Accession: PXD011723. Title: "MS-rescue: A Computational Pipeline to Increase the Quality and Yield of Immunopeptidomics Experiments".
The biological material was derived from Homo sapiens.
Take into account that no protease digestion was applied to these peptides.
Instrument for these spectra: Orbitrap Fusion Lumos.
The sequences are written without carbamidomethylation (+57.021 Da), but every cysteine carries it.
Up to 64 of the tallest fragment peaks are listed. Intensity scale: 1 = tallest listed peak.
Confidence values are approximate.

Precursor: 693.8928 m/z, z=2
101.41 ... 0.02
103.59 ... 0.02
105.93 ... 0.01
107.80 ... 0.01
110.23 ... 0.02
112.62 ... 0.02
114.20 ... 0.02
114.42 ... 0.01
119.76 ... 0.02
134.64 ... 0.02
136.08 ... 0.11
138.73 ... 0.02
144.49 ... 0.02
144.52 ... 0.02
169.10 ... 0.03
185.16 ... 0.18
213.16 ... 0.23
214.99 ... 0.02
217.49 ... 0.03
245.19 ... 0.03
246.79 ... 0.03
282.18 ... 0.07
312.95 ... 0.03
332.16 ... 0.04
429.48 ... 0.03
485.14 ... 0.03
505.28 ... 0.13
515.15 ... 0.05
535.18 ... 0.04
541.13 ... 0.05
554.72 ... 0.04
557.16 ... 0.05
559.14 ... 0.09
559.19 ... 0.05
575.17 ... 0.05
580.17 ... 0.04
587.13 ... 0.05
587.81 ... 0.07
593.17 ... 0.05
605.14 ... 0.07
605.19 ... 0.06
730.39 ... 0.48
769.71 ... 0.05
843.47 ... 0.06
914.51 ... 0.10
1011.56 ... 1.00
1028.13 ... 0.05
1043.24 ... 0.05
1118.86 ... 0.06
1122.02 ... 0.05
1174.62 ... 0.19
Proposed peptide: VIYPALPQPNFK (confident, 99%)
Mods: none
Calculated monoisotopic mass: 1385.7707 Da
Error: +0.2 ppm
Share of listed intensity explained: 66%
Backbone bonds with an ion: 6 of 11
Protein's organism: Homo sapiens
Order not fixed by the main ion series: V1-I2, P7-Q8, P9-K12
Matched peaks: 505.28 y4, 730.39 y6, 843.47 y7, 914.51 y8, 1011.56 y9, 1174.62 y10, 587.81 y10++, 213.16 b2, 185.16 a2, 169.10 internal PA, 282.18 internal PAL, 332.16 internal YPA, 136.08 immonium Y